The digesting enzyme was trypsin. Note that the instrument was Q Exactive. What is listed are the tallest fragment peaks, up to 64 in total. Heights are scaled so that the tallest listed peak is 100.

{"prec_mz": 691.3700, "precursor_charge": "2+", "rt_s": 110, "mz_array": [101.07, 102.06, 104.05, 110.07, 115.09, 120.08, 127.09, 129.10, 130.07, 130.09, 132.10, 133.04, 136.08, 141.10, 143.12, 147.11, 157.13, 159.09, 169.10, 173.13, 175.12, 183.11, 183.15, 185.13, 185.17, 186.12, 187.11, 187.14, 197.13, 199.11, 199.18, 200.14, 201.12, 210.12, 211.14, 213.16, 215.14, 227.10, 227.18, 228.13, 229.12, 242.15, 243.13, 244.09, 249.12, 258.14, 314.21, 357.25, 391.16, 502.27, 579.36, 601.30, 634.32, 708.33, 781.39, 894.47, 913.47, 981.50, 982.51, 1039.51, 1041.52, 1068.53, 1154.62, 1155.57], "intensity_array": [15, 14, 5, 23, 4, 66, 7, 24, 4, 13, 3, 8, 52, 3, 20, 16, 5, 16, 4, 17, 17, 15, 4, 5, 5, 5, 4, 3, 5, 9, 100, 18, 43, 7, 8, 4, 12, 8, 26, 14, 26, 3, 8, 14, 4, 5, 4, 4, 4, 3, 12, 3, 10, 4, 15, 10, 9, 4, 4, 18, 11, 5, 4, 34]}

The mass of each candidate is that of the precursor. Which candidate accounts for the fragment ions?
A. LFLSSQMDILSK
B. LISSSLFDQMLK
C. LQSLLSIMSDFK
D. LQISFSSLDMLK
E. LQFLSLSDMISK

The answer is B, LISSSLFDQMLK. b and y ions that find a matching peak: 1 for A, 9 for B, 2 for C, 2 for D and 2 for E.

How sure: 0.90
Fragment ions:
y1: 147.11
y5: 634.32
y6: 781.39
y7: 894.47
y8: 981.50
y9: 1068.53
y10: 1155.57
b2: 227.18
b3: 314.21
y1-H2O: 129.10
y1-NH3: 130.09
y4-NH3: 502.27
a2: 199.18
internal FDQ: 391.16
Imm-Q: 101.07
Imm-M: 104.05
Imm-F: 120.08
y8 13C: 982.51